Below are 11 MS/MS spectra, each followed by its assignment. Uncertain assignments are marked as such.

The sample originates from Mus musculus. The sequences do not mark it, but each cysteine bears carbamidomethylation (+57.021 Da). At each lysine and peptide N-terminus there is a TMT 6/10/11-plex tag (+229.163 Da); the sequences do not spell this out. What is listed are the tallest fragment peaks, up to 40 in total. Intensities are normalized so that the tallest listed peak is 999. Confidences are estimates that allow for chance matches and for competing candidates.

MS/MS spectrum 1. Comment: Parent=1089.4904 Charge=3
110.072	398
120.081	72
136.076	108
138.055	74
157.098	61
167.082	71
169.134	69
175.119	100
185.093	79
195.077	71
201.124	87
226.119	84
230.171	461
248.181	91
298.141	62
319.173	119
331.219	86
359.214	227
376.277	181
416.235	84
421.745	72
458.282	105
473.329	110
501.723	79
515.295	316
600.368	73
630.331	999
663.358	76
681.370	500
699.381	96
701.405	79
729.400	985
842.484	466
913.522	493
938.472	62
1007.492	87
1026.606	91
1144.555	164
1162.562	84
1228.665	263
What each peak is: 110.072 (Imm-H) | 157.098 (VG internal) | 167.082 (PS-H2O internal) | 175.119 (y1) | 185.093 (PS internal) | 201.124 (LS internal) | 230.171 (whole tag) | 319.173 (y3) | 331.219 (a1) | 359.214 (b1) | 458.282 (b2) | 630.331 (b4) | 681.370 (y7-H3PO4) | 701.405 (a5) | 729.400 (b5) | 842.484 (b6) | 913.522 (b7) | 938.472 (y9-H3PO4) | 1026.606 (b8) | 1162.562 (y11-H3PO4) | 1228.665 (b10)
Proposed sequence: EVGDVIALSDIS[Phospho]PSGAADHSQEPS[Phospho]PVGSR
Confidence: 65%
Alternatives: EVGDVIALSDISPS[Phospho]GAADHSQEPS[Phospho]PVGSR (20%); EVGDVIALSDISPSGAADHS[Phospho]QEPS[Phospho]PVGSR (5%); something unlisted (10%)
Protein: Protein Aster-A (Gramd1a, Q8VEF1)

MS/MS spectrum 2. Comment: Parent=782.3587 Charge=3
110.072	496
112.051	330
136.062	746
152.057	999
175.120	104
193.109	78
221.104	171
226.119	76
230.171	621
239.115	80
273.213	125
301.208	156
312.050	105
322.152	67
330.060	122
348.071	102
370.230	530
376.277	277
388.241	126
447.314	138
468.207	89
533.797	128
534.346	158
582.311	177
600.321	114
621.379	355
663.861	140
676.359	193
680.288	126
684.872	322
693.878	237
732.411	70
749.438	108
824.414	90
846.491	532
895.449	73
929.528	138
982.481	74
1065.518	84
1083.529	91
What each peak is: 110.072 (Imm-H) | 221.104 (TH-H2O internal) | 226.119 (PQ internal) | 230.171 (whole tag) | 239.115 (TH internal) | 273.213 (a1) | 301.208 (b1) | 370.230 (b2-H3PO4) | 376.277 (y1) | 447.314 (y2) | 468.207 (b2) | 533.797 (y8-H3PO4²⁺) | 534.346 (y3) | 582.311 (b4-H3PO4) | 621.379 (y4) | 680.288 (b4) | 732.411 (y5-NH3) | 749.438 (y5) | 824.414 (b6-H3PO4) | 846.491 (y6) | 895.449 (b7-H3PO4) | 929.528 (y7-H3PO4) | 982.481 (b8-H3PO4) | 1083.529 (b9-H3PO4)
Proposed sequence: AS[Phospho]PDQNASTHT[Phospho]PQSSAK
Confidence: 99%
Protein: Clathrin interactor 1 (Clint1, Q99KN9)

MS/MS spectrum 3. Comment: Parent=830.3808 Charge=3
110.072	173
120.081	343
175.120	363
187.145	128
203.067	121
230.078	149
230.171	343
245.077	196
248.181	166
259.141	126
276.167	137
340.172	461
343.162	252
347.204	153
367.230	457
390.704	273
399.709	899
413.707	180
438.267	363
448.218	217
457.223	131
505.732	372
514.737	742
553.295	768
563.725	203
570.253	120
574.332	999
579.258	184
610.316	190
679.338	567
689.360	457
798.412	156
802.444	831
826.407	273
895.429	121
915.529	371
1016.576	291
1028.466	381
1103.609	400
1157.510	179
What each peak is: 110.072 (Imm-H) | 120.081 (Imm-F) | 175.120 (y1) | 203.067 (SD internal) | 230.078 (DN internal) | 230.171 (whole tag) | 245.077 (DE internal) | 259.141 (y2-NH3) | 276.167 (y2) | 340.172 (b5-H3PO4²⁺) | 343.162 (LDN internal) | 347.204 (y3) | 367.230 (b1) | 413.707 (b6-H3PO4²⁺) | 438.267 (b2) | 457.223 (b7-H3PO4²⁺) | 514.737 (b8-H3PO4²⁺) | 553.295 (b3) | 563.725 (b8²⁺) | 574.332 (y5) | 579.258 (b9-H3PO4²⁺) | 610.316 (b4) | 679.338 (b5-H3PO4) | 689.360 (y6) | 802.444 (y7) | 826.407 (b6-H3PO4) | 915.529 (y8) | 1016.576 (y9) | 1028.466 (b8-H3PO4) | 1103.609 (y10) | 1157.510 (b9-H3PO4)
Proposed sequence: HADGS[Phospho]FSDEMSTILDNLATR
Confidence: 95%
Protein: Pro-glucagon (Gcg, P55095)

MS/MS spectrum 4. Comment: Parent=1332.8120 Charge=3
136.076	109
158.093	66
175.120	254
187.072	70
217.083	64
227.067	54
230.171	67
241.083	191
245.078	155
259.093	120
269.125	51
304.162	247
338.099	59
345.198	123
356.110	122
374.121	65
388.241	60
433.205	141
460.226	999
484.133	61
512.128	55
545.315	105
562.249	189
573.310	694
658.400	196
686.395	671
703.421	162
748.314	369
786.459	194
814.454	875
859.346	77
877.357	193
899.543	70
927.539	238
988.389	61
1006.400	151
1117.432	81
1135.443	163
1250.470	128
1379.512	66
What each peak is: no assignments
Proposed sequence: unknown

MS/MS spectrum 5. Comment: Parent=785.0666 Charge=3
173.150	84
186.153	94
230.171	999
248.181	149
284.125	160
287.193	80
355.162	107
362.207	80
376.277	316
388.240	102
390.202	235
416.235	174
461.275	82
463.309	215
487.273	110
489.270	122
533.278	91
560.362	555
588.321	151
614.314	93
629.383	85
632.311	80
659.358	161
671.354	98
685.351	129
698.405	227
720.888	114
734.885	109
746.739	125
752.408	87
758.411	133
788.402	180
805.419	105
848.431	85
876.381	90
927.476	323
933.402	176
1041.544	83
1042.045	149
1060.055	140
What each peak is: 230.171 (whole tag) | 284.125 (PGE internal) | 287.193 (b1) | 355.162 (PGEA internal) | 376.277 (y1) | 388.240 (a2) | 416.235 (b2) | 463.309 (y2) | 487.273 (b3) | 560.362 (y3) | 588.321 (b4) | 614.314 (b10²⁺) | 629.383 (y4-H3PO4) | 659.358 (b5) | 685.351 (b12²⁺) | 734.885 (b13²⁺) | 752.408 (prec-H3PO4³⁺) | 788.402 (b6) | 848.431 (b16-H3PO4²⁺) | 927.476 (b7-NH3)
Proposed sequence: GEATAERPGEAAVASS[Phospho]PSK
Confidence: 90%
Alternatives: GEATAERPGEAAVAS[Phospho]SPSK (5%)
Protein: Myristoylated alanine-rich C-kinase substrate (Marcks, P26645)

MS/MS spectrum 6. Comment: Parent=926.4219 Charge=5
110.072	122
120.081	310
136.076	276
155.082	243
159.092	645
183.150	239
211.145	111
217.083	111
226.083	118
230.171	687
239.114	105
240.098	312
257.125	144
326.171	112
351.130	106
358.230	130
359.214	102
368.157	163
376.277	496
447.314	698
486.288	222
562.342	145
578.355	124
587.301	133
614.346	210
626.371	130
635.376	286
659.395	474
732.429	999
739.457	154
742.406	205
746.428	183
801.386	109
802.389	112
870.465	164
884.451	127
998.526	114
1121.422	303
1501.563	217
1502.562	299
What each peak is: no assignments
Proposed sequence: unknown

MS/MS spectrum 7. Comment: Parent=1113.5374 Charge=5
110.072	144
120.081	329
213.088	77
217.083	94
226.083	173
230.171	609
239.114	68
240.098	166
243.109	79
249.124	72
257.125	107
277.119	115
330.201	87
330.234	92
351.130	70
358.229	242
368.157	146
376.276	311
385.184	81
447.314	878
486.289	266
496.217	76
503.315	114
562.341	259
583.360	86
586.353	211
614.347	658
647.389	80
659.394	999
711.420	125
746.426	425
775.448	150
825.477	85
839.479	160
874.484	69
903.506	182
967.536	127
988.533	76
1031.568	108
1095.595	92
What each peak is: no assignments
Proposed sequence: unidentified

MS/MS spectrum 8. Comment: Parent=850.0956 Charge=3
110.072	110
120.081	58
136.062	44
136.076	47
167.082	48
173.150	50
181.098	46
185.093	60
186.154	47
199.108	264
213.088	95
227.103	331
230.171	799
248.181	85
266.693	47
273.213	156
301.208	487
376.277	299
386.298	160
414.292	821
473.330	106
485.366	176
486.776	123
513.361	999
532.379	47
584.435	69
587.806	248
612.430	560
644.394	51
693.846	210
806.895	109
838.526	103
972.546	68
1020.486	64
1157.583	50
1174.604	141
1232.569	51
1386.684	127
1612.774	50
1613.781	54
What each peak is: 185.093 (PD-CO internal) | 199.108 (PE-CO internal) | 213.088 (PD internal) | 227.103 (PE internal) | 230.171 (whole tag) | 266.693 (y2²⁺) | 273.213 (a1) | 301.208 (b1) | 376.277 (y1) | 386.298 (a2) | 414.292 (b2) | 485.366 (a3) | 486.776 (y6-H3PO4²⁺) | 513.361 (b3) | 532.379 (y2) | 584.435 (a4) | 587.806 (y8-H3PO4²⁺) | 612.430 (b4) | 644.394 (y3-NH3) | 693.846 (y10-H3PO4²⁺) | 806.895 (y12-H3PO4²⁺) | 838.526 (b6) | 972.546 (y6-H3PO4) | 1174.604 (y8-H3PO4) | 1386.684 (y10-H3PO4) | 1612.774 (y12-H3PO4) | 1613.781 (y12-H3PO4 iso1)
Proposed sequence: ALVVPEPEPDSDS[Phospho]NQERK
Confidence: 98%
Protein: E3 ubiquitin-protein ligase BRE1A (Rnf20, Q5DTM8)

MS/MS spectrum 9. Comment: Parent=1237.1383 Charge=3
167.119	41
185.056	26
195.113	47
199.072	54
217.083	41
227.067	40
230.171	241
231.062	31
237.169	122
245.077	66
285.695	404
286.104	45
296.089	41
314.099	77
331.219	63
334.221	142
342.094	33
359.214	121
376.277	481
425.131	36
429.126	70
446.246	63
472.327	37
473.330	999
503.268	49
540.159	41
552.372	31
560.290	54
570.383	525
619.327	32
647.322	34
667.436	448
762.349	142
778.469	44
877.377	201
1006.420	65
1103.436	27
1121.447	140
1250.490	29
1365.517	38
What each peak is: no assignments
Proposed sequence: unidentified

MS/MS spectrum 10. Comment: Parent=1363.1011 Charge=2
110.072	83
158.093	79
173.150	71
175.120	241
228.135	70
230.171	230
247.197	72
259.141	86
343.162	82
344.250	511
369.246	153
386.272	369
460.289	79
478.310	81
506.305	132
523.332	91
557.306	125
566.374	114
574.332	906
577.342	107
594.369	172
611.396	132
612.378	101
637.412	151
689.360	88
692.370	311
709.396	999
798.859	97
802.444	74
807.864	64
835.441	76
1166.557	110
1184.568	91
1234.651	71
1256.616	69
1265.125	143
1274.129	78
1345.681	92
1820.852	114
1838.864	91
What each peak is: 110.072 (Imm-H) | 158.093 (y1-NH3) | 175.120 (y1) | 228.135 (NL internal) | 230.171 (whole tag) | 259.141 (y2-NH3) | 343.162 (LDN internal) | 386.272 (b1) | 460.289 (y4) | 506.305 (b2-NH3) | 523.332 (b2) | 557.306 (y5-NH3) | 566.374 (a3) | 574.332 (y5) | 577.342 (b3-NH3) | 594.369 (b3) | 689.360 (y6) | 692.370 (b4-NH3) | 709.396 (b4) | 802.444 (y7) | 835.441 (b6-H3PO4) | 1166.557 (y10-NH3) | 1184.568 (b9-H3PO4) | 1345.681 (y12-H3PO4)
Proposed sequence: RHADGS[Phospho]FSDEMS[Phospho]TILDNLATR
Confidence: 35%
Alternatives: RHADGSFS[Phospho]DEMS[Phospho]TILDNLATR (25%); RHADGS[Phospho]FSDEMST[Phospho]ILDNLATR (20%); RHADGSFS[Phospho]DEMST[Phospho]ILDNLATR (10%)
Protein: Pro-glucagon (Gcg, P55095)

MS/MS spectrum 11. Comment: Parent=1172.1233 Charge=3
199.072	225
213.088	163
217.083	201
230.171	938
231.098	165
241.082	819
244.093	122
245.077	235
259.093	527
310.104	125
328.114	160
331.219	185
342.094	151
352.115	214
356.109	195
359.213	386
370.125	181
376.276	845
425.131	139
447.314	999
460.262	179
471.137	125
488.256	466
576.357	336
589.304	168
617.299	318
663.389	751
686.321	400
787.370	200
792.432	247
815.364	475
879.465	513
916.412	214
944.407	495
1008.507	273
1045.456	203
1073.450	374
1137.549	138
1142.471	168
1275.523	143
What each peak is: no assignments
Proposed sequence: not identified